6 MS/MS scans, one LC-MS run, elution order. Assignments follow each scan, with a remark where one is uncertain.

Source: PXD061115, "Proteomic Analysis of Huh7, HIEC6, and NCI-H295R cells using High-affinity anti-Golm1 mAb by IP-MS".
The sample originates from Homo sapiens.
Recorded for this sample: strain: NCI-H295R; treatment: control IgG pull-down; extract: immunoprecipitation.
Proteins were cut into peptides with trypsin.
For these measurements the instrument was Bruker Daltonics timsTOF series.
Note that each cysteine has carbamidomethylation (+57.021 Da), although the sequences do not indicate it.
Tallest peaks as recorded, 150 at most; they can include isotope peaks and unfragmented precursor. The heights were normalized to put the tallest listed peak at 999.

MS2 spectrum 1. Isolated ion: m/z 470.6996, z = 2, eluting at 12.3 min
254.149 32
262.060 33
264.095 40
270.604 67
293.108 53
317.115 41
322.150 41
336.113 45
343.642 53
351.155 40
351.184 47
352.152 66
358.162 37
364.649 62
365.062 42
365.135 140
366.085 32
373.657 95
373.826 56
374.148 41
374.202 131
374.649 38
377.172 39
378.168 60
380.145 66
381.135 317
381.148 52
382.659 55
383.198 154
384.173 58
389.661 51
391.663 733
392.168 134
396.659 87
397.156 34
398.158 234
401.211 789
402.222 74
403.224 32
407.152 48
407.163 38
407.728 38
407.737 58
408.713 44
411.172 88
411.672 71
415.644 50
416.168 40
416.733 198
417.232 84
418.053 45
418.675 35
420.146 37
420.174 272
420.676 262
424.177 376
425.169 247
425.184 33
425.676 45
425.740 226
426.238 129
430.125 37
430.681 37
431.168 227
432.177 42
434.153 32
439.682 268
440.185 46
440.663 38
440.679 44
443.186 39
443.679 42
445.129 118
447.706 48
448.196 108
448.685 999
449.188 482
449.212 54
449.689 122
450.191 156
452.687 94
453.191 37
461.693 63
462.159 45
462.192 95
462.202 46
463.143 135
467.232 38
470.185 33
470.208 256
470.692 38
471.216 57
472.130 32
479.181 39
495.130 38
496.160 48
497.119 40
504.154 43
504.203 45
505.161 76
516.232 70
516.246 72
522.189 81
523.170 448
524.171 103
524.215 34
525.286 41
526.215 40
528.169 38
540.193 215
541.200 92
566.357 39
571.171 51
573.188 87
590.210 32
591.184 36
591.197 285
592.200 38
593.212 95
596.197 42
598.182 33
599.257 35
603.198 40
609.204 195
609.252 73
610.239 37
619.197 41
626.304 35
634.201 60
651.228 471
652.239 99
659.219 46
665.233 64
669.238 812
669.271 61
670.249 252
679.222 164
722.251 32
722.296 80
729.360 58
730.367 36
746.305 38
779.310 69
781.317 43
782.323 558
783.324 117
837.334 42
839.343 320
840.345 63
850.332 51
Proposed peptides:
#1 TGLEDPER + an aluminium ion in place of three protons (+23.958 Da) (site open): 90%
Measured neutral mass: 939.385 Da
Matched peaks:
* 254.149 = b3-H2O
* 366.085 = E(al)DP internal
* 382.659 = y6-H2O^2+
* 383.198 = y3-H2O
* 391.663 = y6^2+
* 392.168 = y6^2+ isotope
* 401.211 = y3
* 407.152 = b4-H2O
* 411.172 = y7-H2O^2+
* 411.672 = y7-H2O^2+ isotope
* 420.174 = y7^2+
* 420.676 = y7^2+ isotope
* 461.693 = prec-H2O^2+
* 462.192 = prec-NH3^2+
* 495.130 = E(al)DPE internal
* 516.246 = y4
* 540.193 = b5
* 541.200 = b5 isotope
* 651.228 = y5-H2O
* 669.238 = y5
* 782.323 = y6
* 783.324 = y6 isotope
* 839.343 = y7
* 840.345 = y7 isotope

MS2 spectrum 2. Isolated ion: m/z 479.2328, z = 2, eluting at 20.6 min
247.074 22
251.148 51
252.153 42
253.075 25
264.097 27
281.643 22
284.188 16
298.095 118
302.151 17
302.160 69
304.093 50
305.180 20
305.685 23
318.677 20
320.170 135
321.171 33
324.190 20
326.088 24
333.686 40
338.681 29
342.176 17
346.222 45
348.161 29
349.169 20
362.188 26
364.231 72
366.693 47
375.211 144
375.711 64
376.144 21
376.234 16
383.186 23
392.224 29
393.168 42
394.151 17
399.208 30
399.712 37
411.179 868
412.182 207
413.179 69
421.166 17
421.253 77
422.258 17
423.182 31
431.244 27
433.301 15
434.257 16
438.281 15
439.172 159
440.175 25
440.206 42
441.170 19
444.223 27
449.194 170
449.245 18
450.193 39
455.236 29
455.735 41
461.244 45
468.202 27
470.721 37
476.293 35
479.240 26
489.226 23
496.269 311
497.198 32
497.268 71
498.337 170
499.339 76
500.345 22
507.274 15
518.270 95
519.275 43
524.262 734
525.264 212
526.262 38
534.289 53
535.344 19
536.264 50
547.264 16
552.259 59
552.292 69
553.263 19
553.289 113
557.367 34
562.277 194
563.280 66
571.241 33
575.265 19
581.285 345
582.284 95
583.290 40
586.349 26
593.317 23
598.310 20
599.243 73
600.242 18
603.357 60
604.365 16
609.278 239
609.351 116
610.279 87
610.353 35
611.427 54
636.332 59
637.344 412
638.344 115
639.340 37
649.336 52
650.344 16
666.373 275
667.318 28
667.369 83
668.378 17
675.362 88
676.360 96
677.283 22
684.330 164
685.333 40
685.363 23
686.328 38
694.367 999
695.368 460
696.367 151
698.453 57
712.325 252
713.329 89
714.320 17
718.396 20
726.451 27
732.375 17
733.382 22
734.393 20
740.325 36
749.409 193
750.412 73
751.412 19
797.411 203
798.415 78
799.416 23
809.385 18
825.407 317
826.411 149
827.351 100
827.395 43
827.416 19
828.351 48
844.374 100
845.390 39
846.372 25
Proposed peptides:
#1 LCHLLGMN: 99%
Explained intensity: 54%
Measured neutral mass: 956.451 Da
Matched peaks:
* 247.074 = y2-NH3
* 251.148 = HL internal
* 264.097 = y2
* 298.095 = CH internal
* 302.151 = LGM internal
* 304.093 = y3-NH3
* 338.681 = b6-H2O^2+
* 364.231 = HLL internal
* 383.186 = a3
* 393.168 = b3-H2O
* 411.179 = b3
* 412.182 = b3 isotope
* 421.253 = HLLG internal
* 422.258 = HLLG internal isotope
* 470.721 = prec-NH3^2+
* 496.269 = a4
* 497.268 = a4 isotope
* 524.262 = b4
* 525.264 = b4 isotope
* 526.262 = b4 2nd isotope
* 609.351 = a5
* 610.353 = a5 isotope
* 637.344 = b5
* 638.344 = b5 isotope
* 666.373 = a6
* 667.318 = y6-NH3
* 676.360 = b6-H2O
* 694.367 = b6
* 695.368 = b6 isotope
* 696.367 = b6 2nd isotope
* 797.411 = a7
* 798.415 = a7 isotope
* 799.416 = a7 2nd isotope
* 825.407 = b7
* 826.411 = b7 isotope
* 827.351 = y7-NH3
* 827.416 = b7 2nd isotope
* 828.351 = y7-NH3 isotope
* 844.374 = y7

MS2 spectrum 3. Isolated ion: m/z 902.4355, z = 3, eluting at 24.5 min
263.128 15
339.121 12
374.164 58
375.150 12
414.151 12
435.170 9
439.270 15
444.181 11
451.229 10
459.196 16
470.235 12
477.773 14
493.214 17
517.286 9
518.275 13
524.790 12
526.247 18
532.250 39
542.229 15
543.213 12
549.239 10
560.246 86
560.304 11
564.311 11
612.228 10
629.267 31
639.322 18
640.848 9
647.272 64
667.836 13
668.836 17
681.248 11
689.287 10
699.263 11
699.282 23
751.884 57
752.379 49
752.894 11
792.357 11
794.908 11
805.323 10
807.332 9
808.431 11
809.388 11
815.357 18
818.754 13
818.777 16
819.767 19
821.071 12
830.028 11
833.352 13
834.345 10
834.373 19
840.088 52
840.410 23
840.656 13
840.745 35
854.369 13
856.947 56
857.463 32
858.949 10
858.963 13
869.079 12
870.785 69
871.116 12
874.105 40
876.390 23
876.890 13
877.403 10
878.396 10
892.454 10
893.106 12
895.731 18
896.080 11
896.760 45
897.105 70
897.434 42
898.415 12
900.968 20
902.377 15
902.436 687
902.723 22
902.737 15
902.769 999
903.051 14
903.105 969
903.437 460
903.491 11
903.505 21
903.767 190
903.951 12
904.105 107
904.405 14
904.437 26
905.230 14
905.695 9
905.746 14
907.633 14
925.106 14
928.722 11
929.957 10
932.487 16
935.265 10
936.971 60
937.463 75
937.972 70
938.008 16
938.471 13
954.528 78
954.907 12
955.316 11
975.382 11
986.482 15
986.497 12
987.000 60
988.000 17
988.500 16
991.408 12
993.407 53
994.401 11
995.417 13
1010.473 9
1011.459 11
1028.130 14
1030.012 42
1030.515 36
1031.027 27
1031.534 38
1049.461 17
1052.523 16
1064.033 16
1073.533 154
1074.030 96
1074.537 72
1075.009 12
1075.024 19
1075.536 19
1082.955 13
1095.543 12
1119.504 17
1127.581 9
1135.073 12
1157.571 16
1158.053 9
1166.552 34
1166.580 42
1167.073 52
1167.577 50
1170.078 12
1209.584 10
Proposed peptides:
#1 TSGQWSSVCPLPAGHGEPGIAVLDNR: 90%
Explained intensity: 67%
Measured neutral mass: 2704.285 Da
Matched peaks:
* 374.164 = b4
* 459.196 = SGQW internal
* 477.773 = y9^2+
* 532.250 = a5
* 542.229 = b5-H2O
* 543.213 = b5-NH3
* 549.239 = PAGHGE internal
* 560.246 = b5
* 629.267 = b6-H2O
* 639.322 = y12^2+
* 647.272 = b6
* 667.836 = y13^2+
* 751.884 = y15^2+
* 808.431 = y16^2+
* 815.357 = b8-H2O
* 856.947 = y17^2+
* 857.463 = y8
* 876.390 = b17^2+
* 876.890 = b17^2+ isotope
* 896.760 = prec-NH3^3+
* 902.436 = prec^3+
* 902.769 = prec^3+ isotope
* 903.105 = prec^3+ 2nd isotope
* 903.437 = prec^3+ 3rd isotope
* 936.971 = y18^2+
* 954.528 = y9
* 975.382 = b9-H2O
* 986.497 = y19^2+
* 993.407 = b9
* 994.401 = b9 isotope
* 1030.012 = y20^2+
* 1030.515 = y20^2+ isotope
* 1073.533 = y21^2+
* 1074.030 = y21^2+ isotope
* 1074.537 = y21^2+ 2nd isotope
* 1157.571 = y22-H2O^2+
* 1158.053 = y22-NH3^2+
* 1166.580 = y22^2+
* 1167.073 = y22^2+ isotope
* 1167.577 = y22^2+ 2nd isotope

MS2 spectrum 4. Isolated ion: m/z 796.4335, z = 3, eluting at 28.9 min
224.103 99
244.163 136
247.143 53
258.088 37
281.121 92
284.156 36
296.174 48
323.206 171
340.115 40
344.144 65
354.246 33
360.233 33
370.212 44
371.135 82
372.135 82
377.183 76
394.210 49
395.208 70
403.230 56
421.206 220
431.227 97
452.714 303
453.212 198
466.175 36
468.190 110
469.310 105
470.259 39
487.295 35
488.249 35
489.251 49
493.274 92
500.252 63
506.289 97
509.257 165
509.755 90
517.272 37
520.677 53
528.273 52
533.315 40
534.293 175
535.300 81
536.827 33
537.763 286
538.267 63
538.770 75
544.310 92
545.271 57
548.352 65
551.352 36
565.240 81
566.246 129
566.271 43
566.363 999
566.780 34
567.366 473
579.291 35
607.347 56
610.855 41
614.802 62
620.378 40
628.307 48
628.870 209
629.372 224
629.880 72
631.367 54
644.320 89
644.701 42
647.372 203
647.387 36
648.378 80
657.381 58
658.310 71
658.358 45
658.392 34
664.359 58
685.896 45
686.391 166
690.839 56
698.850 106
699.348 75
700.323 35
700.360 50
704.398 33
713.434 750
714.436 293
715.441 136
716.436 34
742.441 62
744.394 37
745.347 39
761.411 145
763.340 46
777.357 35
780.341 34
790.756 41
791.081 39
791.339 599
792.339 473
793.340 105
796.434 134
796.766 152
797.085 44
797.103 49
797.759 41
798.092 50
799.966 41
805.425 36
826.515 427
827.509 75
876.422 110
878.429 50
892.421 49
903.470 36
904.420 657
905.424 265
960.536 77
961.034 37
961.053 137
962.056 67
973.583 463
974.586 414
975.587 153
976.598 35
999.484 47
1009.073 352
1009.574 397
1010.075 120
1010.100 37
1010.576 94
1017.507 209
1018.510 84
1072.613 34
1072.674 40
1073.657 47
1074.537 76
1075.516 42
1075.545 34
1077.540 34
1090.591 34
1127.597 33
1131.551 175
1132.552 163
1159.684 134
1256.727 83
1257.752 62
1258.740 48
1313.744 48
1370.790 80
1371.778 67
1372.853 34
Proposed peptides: not identified
Measured neutral mass: 2386.279 Da

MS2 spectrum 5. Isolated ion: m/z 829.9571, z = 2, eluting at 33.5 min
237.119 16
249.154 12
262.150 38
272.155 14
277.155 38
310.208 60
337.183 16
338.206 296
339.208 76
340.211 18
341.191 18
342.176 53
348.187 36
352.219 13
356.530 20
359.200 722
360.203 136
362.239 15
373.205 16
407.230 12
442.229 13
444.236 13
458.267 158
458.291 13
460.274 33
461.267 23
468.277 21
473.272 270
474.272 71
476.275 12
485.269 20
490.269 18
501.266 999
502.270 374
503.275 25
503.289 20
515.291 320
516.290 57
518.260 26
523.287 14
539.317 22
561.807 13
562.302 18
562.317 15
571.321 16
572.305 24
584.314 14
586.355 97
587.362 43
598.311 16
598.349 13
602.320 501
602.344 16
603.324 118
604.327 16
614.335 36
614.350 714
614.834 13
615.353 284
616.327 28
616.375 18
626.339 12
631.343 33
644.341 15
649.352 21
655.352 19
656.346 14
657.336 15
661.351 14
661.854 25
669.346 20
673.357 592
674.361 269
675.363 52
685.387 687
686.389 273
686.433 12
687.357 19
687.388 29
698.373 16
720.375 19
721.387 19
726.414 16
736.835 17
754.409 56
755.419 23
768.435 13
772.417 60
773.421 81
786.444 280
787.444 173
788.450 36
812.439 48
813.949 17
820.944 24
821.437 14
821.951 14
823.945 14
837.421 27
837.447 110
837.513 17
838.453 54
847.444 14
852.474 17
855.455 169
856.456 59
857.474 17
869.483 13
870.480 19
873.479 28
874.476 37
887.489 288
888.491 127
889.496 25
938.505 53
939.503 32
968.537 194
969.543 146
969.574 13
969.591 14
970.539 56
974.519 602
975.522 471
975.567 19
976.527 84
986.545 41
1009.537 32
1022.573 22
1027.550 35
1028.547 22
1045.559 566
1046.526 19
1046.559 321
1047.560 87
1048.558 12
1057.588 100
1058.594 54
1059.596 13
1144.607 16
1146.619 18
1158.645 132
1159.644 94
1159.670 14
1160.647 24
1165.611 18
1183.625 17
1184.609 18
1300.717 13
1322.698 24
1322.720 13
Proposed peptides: unidentified
Measured neutral mass: 1657.900 Da

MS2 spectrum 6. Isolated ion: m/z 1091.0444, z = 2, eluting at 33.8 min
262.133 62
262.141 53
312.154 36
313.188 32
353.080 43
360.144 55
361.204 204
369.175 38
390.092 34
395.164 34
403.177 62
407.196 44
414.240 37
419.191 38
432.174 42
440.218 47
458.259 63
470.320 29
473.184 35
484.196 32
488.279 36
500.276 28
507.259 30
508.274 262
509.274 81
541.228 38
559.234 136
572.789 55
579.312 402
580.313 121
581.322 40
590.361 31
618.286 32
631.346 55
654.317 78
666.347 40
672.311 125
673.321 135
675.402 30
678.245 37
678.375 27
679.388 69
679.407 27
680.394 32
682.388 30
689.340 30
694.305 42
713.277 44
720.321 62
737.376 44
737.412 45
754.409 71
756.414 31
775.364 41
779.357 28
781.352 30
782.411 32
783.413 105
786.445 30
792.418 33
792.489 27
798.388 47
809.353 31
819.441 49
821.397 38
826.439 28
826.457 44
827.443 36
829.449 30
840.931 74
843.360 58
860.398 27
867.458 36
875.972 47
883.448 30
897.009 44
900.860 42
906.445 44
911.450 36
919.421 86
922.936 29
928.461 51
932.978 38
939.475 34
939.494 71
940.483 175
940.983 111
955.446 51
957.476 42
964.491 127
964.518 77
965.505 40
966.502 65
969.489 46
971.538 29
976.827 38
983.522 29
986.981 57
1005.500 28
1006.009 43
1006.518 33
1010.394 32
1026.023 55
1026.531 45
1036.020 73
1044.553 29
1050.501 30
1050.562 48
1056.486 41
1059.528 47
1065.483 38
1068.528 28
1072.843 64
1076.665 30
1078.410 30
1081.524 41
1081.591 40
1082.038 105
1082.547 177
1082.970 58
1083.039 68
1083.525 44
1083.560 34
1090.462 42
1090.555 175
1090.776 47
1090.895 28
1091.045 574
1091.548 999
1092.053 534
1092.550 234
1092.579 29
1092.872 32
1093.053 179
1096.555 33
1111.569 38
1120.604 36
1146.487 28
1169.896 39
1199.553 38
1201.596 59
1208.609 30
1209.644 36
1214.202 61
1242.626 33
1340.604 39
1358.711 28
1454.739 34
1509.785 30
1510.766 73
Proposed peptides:
#1 ATEEQLKT(-h2o)VMENFVAFVDK: 75%
#2 anything else: 25%
Measured neutral mass: 2180.074 Da
Matched peaks:
* 262.141 = y2
* 361.204 = y3
* 508.274 = y4
* 509.274 = y4 isotope
* 541.228 = b5-H2O
* 559.234 = b5
* 579.312 = y5
* 580.313 = y5 isotope
* 581.322 = y5 2nd isotope
* 654.317 = b6-H2O
* 672.311 = b6
* 678.375 = y6
* 782.411 = b7-H2O
* 867.458 = y15-NH3^2+
* 875.972 = y15^2+
* 883.448 = b8
* 939.494 = y8
* 940.483 = y16^2+
* 940.983 = y16^2+ isotope
* 964.518 = b9-H2O
* 1068.528 = y9
* 1082.038 = prec-H2O^2+
* 1082.547 = prec-NH3^2+
* 1091.045 = prec^2+
* 1091.548 = prec^2+ isotope
* 1092.053 = prec^2+ 2nd isotope
* 1092.550 = prec^2+ 3rd isotope
* 1096.555 = b10-NH3
* 1199.553 = y10
* 1242.626 = b11
* 1509.785 = y13